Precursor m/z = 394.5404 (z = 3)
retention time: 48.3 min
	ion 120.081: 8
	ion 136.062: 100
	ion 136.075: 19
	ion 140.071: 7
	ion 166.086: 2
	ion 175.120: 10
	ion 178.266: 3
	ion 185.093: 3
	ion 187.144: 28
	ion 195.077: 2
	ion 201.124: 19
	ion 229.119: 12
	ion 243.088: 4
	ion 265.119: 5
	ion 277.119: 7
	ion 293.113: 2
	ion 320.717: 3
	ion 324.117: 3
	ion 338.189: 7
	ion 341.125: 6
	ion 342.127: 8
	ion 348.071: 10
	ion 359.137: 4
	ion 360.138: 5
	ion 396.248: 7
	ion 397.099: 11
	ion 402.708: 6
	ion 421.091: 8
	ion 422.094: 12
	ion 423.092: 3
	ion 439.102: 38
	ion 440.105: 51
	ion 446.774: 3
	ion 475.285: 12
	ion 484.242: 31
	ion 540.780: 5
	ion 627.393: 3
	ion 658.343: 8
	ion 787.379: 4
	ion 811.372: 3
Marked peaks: 136.075 -> imm. Y; 175.120 -> y1; 187.144 -> a2; 338.189 -> y5++; 402.708 -> y6++; 484.242 -> y7++; 540.780 -> y8++; 658.343 -> y5-NH3; 787.379 -> y6-NH3
Best hit: TLYEGTWRR
Match confidence: 0.99
Modified residues: none
Bond coverage: 5 of 8
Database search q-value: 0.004
Protein match: Calpain-1 catalytic subunit (CAPN1, P07384)
Organism: Homo sapiens
Observed mass: 1180.599 Da
Residues whose order the peaks leave open: G5-R8

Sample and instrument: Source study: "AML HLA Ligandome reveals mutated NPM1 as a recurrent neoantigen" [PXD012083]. The sample derives from Homo sapiens. Sample details: clinical group: acute myeloid leukemia; extract: HLA-bound peptides (immunoprecipitation). The peptides were measured without protease digestion. Fragmentation used: HCD.